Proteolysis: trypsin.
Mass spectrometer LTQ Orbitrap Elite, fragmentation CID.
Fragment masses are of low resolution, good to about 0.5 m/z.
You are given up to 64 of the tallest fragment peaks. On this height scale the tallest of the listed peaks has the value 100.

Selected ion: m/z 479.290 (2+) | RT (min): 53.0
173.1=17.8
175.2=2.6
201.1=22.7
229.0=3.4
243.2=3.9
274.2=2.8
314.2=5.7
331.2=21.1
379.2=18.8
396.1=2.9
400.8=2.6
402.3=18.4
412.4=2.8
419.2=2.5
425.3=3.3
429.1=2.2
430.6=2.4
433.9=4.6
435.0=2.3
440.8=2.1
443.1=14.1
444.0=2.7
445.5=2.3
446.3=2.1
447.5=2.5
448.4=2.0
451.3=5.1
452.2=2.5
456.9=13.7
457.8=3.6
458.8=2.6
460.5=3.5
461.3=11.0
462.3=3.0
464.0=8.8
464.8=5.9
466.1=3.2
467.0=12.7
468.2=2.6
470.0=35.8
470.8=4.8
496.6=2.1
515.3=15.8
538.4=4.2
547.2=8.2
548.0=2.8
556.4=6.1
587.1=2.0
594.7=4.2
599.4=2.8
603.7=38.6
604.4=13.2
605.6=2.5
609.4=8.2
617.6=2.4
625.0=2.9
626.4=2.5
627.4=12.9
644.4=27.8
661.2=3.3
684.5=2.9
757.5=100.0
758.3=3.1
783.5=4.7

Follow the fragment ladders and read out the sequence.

For the precursor at m/z 479.290 in charge state 2+, the neutral mass is 956.565 Da.

From a start of water plus a proton (19.018), the y ions read from the C-terminal end:
y1 175.2: +156.2 = R
y2 274.2: +99.0 = V
y3 331.2: +57.0 = G
y4 402.3: +71.1 = A
y5 515.3: +113.0 = L/I
y6 644.4: +129.1 = E
y7 757.5: +113.1 = L/I
Step from the last y ion to MH+: 200.1 = possibly A + E, or C + P, or L/I + S, or T + V

Reading the b ions from the N-terminus, with a proton (1.007) as the start:
b2 201.1: +200.1 = possibly A + E, or C + P, or L/I + S, or T + V
b ion 556.4: +355.3 = a gap, left open
b ion 627.4: +71.0 = A
b ion 684.5: +57.1 = G
b ion 783.5: +99.0 = V
End of the b ladder to MH+ - H2O: 156.1 = R

Putting the steps together: (200.1 Da)LELAGVR. This is not a full sequence. Any L could be I.

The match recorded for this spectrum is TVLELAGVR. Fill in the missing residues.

TV accounts for the 200.1 gap (calc. 200.116).
The peptide's calculated mass is 956.565 Da.

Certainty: 0.99
Annotated peaks: 757.5 y7 | 470.0 precursor-18^2 | 644.4 y6 | 201.1 b2 | 331.2 y3 | 379.2 y7^2 | 402.3 y4 | 173.1 a2 | 515.3 y5 | 627.4 b6 | 609.4 b6-18 | 556.4 b5 | 783.5 b8 | 538.4 b5-18 | 425.3 b4-18 | 684.5 b7 | 274.2 y2 | 175.2 y1 | 626.4 y6-18